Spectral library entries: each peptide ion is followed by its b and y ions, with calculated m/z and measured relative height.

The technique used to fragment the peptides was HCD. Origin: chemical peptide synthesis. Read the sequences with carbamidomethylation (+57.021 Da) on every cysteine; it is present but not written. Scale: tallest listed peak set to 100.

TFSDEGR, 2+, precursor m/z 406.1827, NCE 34
{175.119, 100%} (y1)
{232.140, 31%} (y2)
{249.123, 7%} (b2)

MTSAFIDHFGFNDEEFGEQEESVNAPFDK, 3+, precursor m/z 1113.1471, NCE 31
{506.261, 100%} (y4)
{1006.484, 26%} (y9)
{691.341, 26%} (y6)
{877.441, 24%} (y8)
{577.298, 24%} (y5)
{1449.649, 24%} (y13)
{262.140, 23%} (y2)
{1263.585, 11%} (y11)
{1135.527, 11%} (y10)
{903.403, 10%} (b8)
{147.113, 9%} (y1)
{790.409, 8%} (y7)
{1254.561, 6%} (b11)
{1483.631, 6%} (b13)
{233.095, 5%} (b2)
{538.233, 4%} (b5)
{871.362, 4%} (b15 2+)
{742.319, 4%} (b13 2+)
{391.165, 4%} (b4)
{409.208, 4%} (y3)
{1553.173, 4%} (y27 2+)
{632.296, 4%} (y11 2+)
{1392.628, 4%} (y12)
{1042.440, 4%} (y18 2+)
{320.127, 3%} (b3)
{1107.493, 3%} (b10)
{1741.716, 2%} (b15)
{1612.674, 2%} (b14)
{1400.604, 1%} (y24 2+)
{798.862, 1%} (y14 2+)
{1144.485, 1%} (y20 2+)
{1474.138, 1%} (y25 2+)
{1725.760, 1%} (y15)
{1509.657, 1%} (y26 2+)
{1596.718, 1%} (y14)
{1368.604, 1%} (b12)
{1101.957, 1%} (b19 2+)
{684.806, 1%} (b12 2+)

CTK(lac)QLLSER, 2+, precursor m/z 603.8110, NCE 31
{175.119, 100%} (y1)
{745.420, 88%} (y6)
{391.194, 79%} (y3)
{945.536, 78%} (y7)
{504.278, 72%} (y4)
{617.362, 59%} (y5)
{1046.584, 23%} (y8)
{473.272, 19%} (y7 2+)
{703.344, 5%} (b5)
{523.796, 3%} (y8 2+)
{262.086, 2%} (b2)
{373.214, 1%} (y6 2+)
{903.460, 1%} (b7)

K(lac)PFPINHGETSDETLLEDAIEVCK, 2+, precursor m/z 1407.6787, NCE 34
{445.245, 100%} (b3)
{813.376, 53%} (b14 2+)
{906.483, 32%} (b7)
{869.918, 32%} (b15 2+)
{1625.744, 28%} (b14)
{298.176, 27%} (b2)
{762.852, 18%} (b13 2+)
{1092.547, 16%} (b9)
{1048.495, 15%} (b18 2+)
{769.424, 15%} (b6)
{147.113, 10%} (y1)

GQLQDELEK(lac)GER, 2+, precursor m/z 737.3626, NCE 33
{1047.495, 100%} (y8)
{186.087, 87%} (b2)
{175.119, 79%} (y1)
{1175.554, 55%} (y9)
{1288.638, 46%} (y10)
{690.342, 43%} (y5)
{932.468, 43%} (y7)
{561.299, 39%} (y4)
{361.183, 28%} (y3)
{803.426, 28%} (y6)
{299.171, 25%} (b3)

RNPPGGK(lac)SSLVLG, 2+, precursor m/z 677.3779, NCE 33
{1066.564, 100%} (b10)
{1165.632, 87%} (b11)
{390.212, 54%} (b7 2+)
{953.480, 52%} (b9)
{189.123, 33%} (y2)
{583.320, 32%} (b11 2+)
{779.416, 31%} (b7)
{533.786, 27%} (b10 2+)
{271.151, 27%} (b2)
{433.728, 24%} (b8 2+)
{866.448, 17%} (b8)
{477.244, 14%} (b9 2+)
{639.862, 10%} (b12 2+)
{368.204, 7%} (b3)
{1083.604, 7%} (y11)
{579.300, 6%} (b6)
{288.192, 4%} (y3)
{522.278, 4%} (b5)
{986.552, 1%} (y10)
{465.257, 1%} (b4)
{401.276, 1%} (y4)

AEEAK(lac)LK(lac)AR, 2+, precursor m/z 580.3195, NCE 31
{201.087, 100%} (b2)
{559.356, 84%} (y4)
{759.472, 77%} (y5)
{446.272, 75%} (y3)
{175.119, 72%} (y1)
{830.509, 60%} (y6)
{959.552, 59%} (y7)
{246.156, 39%} (y2)
{330.130, 39%} (b3)
{380.240, 9%} (y5 2+)
{401.167, 5%} (b4)
{601.283, 5%} (b5)
{415.758, 4%} (y6 2+)
{985.520, 1%} (b8)
{914.483, 1%} (b7)
{544.801, 1%} (y8 2+)